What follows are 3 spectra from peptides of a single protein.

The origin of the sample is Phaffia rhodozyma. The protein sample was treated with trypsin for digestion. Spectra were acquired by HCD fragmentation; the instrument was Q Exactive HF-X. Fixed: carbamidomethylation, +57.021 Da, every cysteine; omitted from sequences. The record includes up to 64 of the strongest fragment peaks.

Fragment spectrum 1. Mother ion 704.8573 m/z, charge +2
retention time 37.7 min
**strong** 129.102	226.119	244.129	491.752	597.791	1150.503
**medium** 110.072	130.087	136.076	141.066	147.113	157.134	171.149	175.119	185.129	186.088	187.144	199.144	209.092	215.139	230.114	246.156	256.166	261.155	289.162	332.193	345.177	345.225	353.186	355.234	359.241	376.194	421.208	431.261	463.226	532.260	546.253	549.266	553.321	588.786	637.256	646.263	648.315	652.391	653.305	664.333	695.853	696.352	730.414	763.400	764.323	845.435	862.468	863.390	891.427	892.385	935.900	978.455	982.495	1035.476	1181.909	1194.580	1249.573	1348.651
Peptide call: LTPDHDALDVANK 99%
Fragment matches:
m/z 110.072: imm(H)
m/z 129.102: y1-H2O+
m/z 130.087: y1-NH3+
m/z 147.113: y1+
m/z 187.144: a2+
m/z 215.139: b2+
m/z 244.129: y2-NH3+
m/z 261.155: y2+
m/z 332.193: y3+
m/z 431.261: y4+
m/z 491.752: y9++
m/z 549.266: y10++
m/z 588.786: y11-H2O++
m/z 597.791: y11++
m/z 648.315: y12++
m/z 695.853: p-H2O++
m/z 696.352: p-H2O++ isotope
m/z 730.414: y7+
m/z 845.435: y8+
m/z 978.455: b9+
m/z 982.495: y9+
m/z 1194.580: y11+

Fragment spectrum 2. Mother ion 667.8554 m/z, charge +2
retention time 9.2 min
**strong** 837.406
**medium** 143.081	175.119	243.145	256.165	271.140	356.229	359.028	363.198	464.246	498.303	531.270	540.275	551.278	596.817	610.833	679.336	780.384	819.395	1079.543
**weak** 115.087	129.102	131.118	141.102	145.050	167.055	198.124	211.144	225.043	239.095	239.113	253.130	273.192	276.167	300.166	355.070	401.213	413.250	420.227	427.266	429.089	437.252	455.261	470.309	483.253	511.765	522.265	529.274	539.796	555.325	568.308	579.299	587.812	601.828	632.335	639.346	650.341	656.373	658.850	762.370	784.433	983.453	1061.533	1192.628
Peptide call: AALK[GG]GTQSTSTR 99%
Fragment matches:
m/z 115.087: a2+
m/z 143.081: b2+
m/z 175.119: y1+
m/z 256.165: b3+
m/z 276.167: y2+
m/z 300.166: internal-K[GG]G
m/z 356.229: internal-LK[GG]
m/z 363.198: y3+
m/z 401.213: internal-K[GG]GT
m/z 413.250: internal-LK[GG]G
m/z 427.266: internal-ALK[GG]
m/z 464.246: y4+
m/z 470.309: a4+
m/z 498.303: b4+
m/z 529.274: internal-K[GG]GTQ
m/z 531.270: y9-H2O++
m/z 540.275: y9++
m/z 551.278: y5+
m/z 555.325: b5+
m/z 587.812: y10-H2O++
m/z 596.817: y10++
m/z 632.335: y11++
m/z 639.346: b6-NH3+
m/z 656.373: b6+
m/z 658.850: p-H2O++
m/z 679.336: y6+
m/z 762.370: y7-H2O+
m/z 780.384: y7+
m/z 784.433: b7+
m/z 819.395: y8-H2O+
m/z 837.406: y8+
m/z 1061.533: y9-H2O+
m/z 1079.543: y9+
m/z 1192.628: y10+

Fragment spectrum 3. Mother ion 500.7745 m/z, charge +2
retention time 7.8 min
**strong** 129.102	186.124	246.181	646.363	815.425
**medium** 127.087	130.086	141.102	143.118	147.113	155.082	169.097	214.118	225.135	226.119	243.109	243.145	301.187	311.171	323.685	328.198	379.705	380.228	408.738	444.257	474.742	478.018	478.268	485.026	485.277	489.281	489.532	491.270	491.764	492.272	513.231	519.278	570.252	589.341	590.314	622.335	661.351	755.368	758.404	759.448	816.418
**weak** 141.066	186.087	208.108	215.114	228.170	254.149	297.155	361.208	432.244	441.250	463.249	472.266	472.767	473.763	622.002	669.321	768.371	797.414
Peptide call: GKGPAASADVK 99%
Fragment matches:
m/z 127.087: internal-GP-CO
m/z 129.102: y1-H2O+
m/z 130.086: y1-NH3+
m/z 147.113: y1+
m/z 155.082: internal-GP
m/z 169.097: b2-NH3+
m/z 186.124: b2+
m/z 225.135: b3-H2O+
m/z 226.119: b3-NH3+
m/z 228.170: y2-H2O+
m/z 243.145: b3+
m/z 246.181: y2+
m/z 297.155: internal-GPAA
m/z 361.208: y3+
m/z 379.705: y8++
m/z 432.244: y4+
m/z 472.266: y10++
m/z 472.767: y10++ isotope
m/z 513.231: internal-PAASAD
m/z 519.278: y5+
m/z 590.314: y6+
m/z 622.335: b8-H2O+
m/z 661.351: y7+
m/z 755.368: b9+
m/z 758.404: y8+
m/z 797.414: y9-H2O+
m/z 815.425: y9+

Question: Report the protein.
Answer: 60s ribosomal protein l25 (A0A0F7SFU4).

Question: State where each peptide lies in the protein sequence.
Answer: GKGPAASADVK (9-19), AALKGTQSTSTR (26-37), LTPDHDALDVANK (139-151).

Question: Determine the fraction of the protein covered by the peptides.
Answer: Covered residues: 36/155 (23%).